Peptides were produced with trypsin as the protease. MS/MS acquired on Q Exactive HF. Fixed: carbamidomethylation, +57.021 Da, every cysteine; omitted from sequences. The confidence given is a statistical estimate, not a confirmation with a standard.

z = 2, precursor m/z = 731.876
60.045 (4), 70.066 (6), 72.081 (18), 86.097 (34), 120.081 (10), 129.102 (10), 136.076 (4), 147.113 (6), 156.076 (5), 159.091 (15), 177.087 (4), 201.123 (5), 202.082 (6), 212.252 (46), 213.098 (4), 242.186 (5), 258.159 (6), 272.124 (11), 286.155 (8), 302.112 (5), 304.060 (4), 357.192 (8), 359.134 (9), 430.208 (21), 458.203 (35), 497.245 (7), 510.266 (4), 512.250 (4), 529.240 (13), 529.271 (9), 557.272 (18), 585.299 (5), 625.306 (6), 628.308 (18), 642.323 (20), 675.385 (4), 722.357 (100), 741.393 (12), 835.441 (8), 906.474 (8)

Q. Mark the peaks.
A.
mz,ion
156.076,y1 +H
213.098,y2 +G
497.245,y6
625.306,y8 +GA
722.357,y9 +P
835.441,y10 +L
906.474,y11 +A
272.124,b3 +VGD
458.203,b4 +W
557.272,b5 +V
628.308,b6 +A
741.393,b7 +L
129.102,a2
430.208,a4
258.159,int(WV-CO)
286.155,int(WV)
302.112,int(DW)
357.192,int(WVA)
359.134,int(GDW)
70.066,immonium P
72.081,immonium V
86.097,immonium L/I
159.091,immonium W

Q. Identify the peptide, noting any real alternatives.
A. VGDWVALPGAGGGLGH
Chance of being right: 0.99

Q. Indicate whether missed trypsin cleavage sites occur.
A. No missed cleavages.

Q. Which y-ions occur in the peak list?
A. y1, y2, y6, y8, y9, y10 and y11.

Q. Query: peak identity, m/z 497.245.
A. m/z 497.245, ion y6, the last 6 residues (GGGLGH), charge 1+.

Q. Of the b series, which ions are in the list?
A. b3, b4, b5, b6 and b7.